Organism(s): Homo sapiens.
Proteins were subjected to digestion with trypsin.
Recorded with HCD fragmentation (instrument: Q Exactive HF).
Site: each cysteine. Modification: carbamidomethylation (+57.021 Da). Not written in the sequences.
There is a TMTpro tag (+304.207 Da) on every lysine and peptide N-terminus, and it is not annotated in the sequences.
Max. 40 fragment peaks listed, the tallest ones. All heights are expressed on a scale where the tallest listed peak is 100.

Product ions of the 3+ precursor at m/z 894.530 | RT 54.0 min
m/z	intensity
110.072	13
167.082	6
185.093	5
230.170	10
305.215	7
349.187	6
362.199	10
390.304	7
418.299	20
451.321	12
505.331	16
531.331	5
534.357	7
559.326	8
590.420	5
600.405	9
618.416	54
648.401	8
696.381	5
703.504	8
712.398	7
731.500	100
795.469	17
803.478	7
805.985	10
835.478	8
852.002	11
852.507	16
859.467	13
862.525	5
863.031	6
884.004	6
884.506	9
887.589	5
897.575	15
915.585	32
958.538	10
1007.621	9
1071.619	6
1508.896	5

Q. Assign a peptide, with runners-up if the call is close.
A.
1) LSLIPSPPPGPLHLVFNM(ox)K - 99%

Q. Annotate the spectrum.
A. y1 = 451.321 | y3 = 712.398 | y4 = 859.467 | y5 = 958.538 | y6 = 1071.619 | y12^2 = 835.478 | y13^2 = 884.004 | b1 = 418.299 | b2 = 505.331 | b3 = 618.416 | b4 = 731.500 | b6 = 915.585 | b13^2 = 805.985 | b14^2 = 862.525 | y2-CH4SO = 534.357 | y3-CH4SO = 648.401 | y4-CH4SO = 795.469 | y6-CH4SO = 1007.621 | y11-CH4SO = 1508.896 | y12-CH4SO^2 = 803.478 | y13-CH4SO^2 = 852.002 | b3-H2O = 600.405 | b6-H2O = 897.575 | a1 = 390.304 | a3 = 590.420 | a4 = 703.504 | a6 = 887.589 | int PS-H2O = 167.082 | int PS = 185.093 | int PPPG = 349.187 | int PPPGPL = 559.326 | H immonium = 110.072 | whole tag = 305.215 | y13-CH4SO^2+i = 852.507 | b14^2+i = 863.031 | y13^2+i = 884.506

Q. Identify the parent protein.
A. DENN domain-containing protein 3 (DENND3, A2RUS2), residues 152 to 170.

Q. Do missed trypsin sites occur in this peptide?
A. The peptide contains none.

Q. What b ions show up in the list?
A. b1, b2, b3, b4, b6, b13 and b14.

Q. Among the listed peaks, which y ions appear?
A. y1, y3, y4, y5, y6, y12 and y13.